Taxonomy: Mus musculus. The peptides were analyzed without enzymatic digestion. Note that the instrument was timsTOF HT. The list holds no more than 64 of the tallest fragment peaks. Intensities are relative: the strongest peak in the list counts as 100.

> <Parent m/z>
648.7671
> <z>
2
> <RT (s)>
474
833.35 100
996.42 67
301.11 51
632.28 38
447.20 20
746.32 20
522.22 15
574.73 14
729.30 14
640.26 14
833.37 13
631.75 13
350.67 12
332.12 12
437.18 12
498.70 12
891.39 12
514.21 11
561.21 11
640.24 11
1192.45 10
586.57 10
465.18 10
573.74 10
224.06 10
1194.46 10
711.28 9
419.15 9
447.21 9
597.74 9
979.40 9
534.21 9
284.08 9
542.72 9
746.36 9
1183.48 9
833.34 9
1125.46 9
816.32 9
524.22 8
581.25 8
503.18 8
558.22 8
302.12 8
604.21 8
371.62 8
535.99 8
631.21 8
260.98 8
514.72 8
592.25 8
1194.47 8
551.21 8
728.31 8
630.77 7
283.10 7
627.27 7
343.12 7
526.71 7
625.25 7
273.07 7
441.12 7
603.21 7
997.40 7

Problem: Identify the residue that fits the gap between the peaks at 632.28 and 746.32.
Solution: Gap of 114.04 observed, consistent with residue mass 114.04 for asparagine (N).

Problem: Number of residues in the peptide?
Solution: Residues: 12.

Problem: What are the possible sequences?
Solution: NGEYSNGQHGFS 99%

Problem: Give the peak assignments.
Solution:
- y4+, 447.20
- y6+ +GQ, 632.28
- y7+ +N, 746.32
- y8+ +S, 833.35
- y9+ +Y, 996.42
- y9++, 498.70
- y10+ +E, 1125.46
- b3+ +NGE, 301.11
- b5+ +YS, 551.21
- y7-H2O+, 728.31
- y7-NH3+, 729.30
- y8-NH3+, 816.32
- y9-NH3+, 979.40
- b3-H2O+, 283.10
- b3-NH3+, 284.08
- parent-NH3++, 640.24

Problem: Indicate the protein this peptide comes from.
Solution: Procathepsin L (Ctsl, P06797), residues 63 to 74.

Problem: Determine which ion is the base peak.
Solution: The peak at m/z 833.35 is assigned to y8+, which represents the last 8 residues (SNGQHGFS), charge 1+.

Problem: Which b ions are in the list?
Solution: b3 and b5.